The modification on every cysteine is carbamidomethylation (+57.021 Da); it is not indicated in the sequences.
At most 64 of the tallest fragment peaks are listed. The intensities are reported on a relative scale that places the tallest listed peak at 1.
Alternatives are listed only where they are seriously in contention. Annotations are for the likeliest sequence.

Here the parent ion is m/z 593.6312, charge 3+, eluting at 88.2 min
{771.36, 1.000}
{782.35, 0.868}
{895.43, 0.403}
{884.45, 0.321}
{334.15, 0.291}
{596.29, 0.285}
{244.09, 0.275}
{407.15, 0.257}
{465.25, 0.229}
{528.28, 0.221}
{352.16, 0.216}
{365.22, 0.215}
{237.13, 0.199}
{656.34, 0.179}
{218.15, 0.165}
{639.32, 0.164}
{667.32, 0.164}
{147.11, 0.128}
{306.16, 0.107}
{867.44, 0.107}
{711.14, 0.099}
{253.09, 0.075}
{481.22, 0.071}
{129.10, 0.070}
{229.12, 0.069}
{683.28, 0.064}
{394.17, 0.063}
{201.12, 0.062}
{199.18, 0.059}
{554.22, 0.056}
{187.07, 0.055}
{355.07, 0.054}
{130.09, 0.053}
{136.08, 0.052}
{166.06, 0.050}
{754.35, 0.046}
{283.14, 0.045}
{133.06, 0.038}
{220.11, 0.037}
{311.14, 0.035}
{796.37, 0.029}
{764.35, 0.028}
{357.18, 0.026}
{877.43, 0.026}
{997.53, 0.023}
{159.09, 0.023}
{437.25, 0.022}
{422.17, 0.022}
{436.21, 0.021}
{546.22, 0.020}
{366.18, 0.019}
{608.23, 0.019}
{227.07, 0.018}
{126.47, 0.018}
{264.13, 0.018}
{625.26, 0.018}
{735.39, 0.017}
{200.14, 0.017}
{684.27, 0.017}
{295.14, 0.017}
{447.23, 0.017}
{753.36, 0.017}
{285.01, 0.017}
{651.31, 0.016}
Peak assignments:
147.11: y1 +K
218.15: y2 +A
365.22: y3 +F
528.28: y4 +Y
656.34: y5 +Q
771.36: y6 +D
884.45: y7 +I
997.53: y8 +L
237.13: b2 +VH
352.16: b3 +D
465.25: b4 +L
596.29: b5 +M
667.32: b6 +A
782.35: b7 +D
895.43: b8 +L
129.10: y1-H2O
130.09: y1-NH3
200.14: y2-H2O
201.12: y2-NH3
639.32: y5-NH3
753.36: y6-H2O
754.35: y6-NH3
334.15: b3-H2O
447.23: b4-H2O
877.43: b8-H2O
867.44: a8
187.07: AD internal
229.12: DL internal
244.09: DQ internal
253.09: HD internal
283.14: YF-CO internal
311.14: YF internal
366.18: HDL internal
407.15: DQY internal
554.22: DQYF internal
136.08: imm(Y)
Call: VHDLMADLIDQYFAK
Confidence in the match: confident, 99%
Formula: C81H123N19O24S
Monoisotopic mass: 1777.8709 Da
Precursor error: +0.5 ppm
Explained intensity: 86%
Cleavages seen: 13 of 14
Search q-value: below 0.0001
From protein: Pyrimidine 5'-nucleotidase (SMACR_01726, A0A8S9A1U0)
Residues: 36-50
Protein's organism: Sordaria macrospora
Neutral mass: 1777.872 Da
Residues whose order the peaks leave open: V1-H2

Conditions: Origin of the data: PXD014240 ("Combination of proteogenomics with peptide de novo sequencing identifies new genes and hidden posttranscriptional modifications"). Species of origin: Sordaria macrospora. Sample conditions: strain: R19027 (wild type); genotype: wild type; genome: PRJNA391581; material: mycelium; time: 7 days; medium: BMM liquid medium; method: trypsin digestion, pH 8. For digestion, trypsin was used.